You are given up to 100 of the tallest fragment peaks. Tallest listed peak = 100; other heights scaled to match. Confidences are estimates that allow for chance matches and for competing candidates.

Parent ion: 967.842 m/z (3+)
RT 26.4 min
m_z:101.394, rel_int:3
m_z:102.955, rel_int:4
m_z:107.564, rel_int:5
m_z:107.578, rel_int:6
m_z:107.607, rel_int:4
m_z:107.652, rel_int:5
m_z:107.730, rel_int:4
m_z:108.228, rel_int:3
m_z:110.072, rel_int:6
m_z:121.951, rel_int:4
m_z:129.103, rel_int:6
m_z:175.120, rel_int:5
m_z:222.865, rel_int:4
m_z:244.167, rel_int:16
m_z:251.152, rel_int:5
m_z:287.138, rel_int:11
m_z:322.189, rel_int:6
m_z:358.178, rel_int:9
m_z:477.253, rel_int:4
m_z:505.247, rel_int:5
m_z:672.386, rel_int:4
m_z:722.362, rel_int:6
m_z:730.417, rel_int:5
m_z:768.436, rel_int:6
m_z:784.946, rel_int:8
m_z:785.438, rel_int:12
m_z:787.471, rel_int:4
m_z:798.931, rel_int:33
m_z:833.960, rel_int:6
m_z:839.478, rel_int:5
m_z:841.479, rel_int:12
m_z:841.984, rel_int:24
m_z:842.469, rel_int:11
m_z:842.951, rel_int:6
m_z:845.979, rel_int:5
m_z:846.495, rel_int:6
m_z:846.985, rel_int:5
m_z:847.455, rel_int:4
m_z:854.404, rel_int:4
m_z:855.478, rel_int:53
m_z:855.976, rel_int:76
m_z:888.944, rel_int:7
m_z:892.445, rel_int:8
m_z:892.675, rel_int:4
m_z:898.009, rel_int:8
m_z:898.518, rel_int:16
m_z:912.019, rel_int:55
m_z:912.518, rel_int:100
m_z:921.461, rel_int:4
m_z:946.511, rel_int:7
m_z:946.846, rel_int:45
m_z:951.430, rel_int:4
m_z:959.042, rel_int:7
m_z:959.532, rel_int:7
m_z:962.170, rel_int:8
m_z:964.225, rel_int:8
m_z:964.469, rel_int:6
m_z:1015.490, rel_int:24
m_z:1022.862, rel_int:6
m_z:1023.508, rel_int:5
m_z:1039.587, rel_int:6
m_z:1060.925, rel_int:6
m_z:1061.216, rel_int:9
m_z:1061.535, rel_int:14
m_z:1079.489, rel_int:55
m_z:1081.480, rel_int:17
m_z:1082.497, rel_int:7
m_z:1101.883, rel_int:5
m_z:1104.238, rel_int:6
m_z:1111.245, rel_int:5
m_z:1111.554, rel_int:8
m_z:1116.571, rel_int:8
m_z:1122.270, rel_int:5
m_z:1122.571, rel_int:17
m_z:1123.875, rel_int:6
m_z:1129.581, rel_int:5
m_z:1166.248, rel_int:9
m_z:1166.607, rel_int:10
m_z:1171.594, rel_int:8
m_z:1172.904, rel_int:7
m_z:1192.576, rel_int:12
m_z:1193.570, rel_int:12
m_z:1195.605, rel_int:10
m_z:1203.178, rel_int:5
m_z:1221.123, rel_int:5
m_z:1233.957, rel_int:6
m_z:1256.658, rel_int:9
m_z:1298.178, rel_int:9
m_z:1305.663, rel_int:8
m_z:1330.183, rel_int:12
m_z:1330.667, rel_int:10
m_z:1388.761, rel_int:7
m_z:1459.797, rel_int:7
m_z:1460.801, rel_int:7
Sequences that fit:
  RLIQGGETKEYLAHLIPEGGYNAM[Oxidation]PK, probability 90%
Mods: oxidation on M24; Chemical formula: C129H205N35O39S; Bonds covered: 7 of 25; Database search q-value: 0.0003; Protein match: Protein FixC (DEACI_2543, A0A8S0VXG4); Residues: 266-291; Taxon: Acididesulfobacillus acetoxydans; Residues whose order the peaks leave open: R1-T8, K9-L12, P17-M24, P25-K26
Explained peaks: H immonium at 110.072 | y1-H2O at 129.103 | y2 at 244.167 | internal-LAH at 322.189 | b14^2+ at 798.931 | b8 at 855.478 | b16^2+ at 912.019 | b16^2+ isotope at 912.518 | precursor-CH4SO^3+ at 946.511 | precursor-NH3^3+ at 962.170 | y10-CH4SO at 1015.490 | y10 at 1079.489 | y11 at 1192.576 | y11 isotope at 1193.570 | y12 at 1305.663 | b12 at 1388.761 | b13 at 1459.797 | b13 isotope at 1460.801

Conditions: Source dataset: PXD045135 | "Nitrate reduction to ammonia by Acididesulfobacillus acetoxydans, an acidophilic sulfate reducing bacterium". Taxon: Acididesulfobacillus acetoxydans. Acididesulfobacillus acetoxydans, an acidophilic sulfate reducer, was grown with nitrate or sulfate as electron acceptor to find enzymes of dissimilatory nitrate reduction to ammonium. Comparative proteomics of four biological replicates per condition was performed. Proteins were proteolysed with trypsin. Acquisition details: instrument Orbitrap Exploris 480, fragmentation HCD.